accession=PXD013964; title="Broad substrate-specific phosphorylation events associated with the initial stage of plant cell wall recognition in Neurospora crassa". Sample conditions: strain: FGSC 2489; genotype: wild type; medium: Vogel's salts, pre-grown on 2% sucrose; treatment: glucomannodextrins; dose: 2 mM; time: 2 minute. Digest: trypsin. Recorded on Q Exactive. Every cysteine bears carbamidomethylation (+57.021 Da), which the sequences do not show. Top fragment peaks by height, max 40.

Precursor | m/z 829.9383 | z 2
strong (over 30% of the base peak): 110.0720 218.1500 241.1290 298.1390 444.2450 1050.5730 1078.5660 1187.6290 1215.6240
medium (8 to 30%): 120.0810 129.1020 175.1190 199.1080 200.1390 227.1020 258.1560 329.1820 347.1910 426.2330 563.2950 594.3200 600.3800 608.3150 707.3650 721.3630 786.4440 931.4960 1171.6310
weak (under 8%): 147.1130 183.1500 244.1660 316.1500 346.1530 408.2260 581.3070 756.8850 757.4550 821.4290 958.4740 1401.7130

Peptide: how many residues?
A total of 14 residues.

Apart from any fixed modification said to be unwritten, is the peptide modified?
No modifications to list.

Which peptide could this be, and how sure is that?
TRPIFSTQFHPEAK
Match probability: 99%

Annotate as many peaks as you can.
147.1130: y_1, 218.1500: y_2, 347.1910: y_3, 444.2450: y_4, 581.3070: y_5, 1401.7130: y_12, 258.1560: b_2, 931.4960: b_8, 1078.5660: b_9, 1215.6240: b_10, 608.3150: b_10++, 721.3630: b_12++, 756.8850: b_13++, 129.1020: y_1-H2O, 200.1390: y_2-H2O, 329.1820: y_3-H2O, 426.2330: y_4-H2O, 563.2950: y_5-H2O, 241.1290: b_2-NH3, 1050.5730: a_9, 1187.6290: a_10, 821.4290: p-NH3++, 199.1080: PE-CO internal, 227.1020: PE internal, 298.1390: PEA internal, 110.0720: H immonium, 120.0810: F immonium

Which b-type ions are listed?
b2, b8, b9, b10, b12 and b13.

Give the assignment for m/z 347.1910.
m/z 347.1910 corresponds to y_3, i.e. the last 3 residues (EAK), charge 1+.

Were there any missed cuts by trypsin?
No missed sites.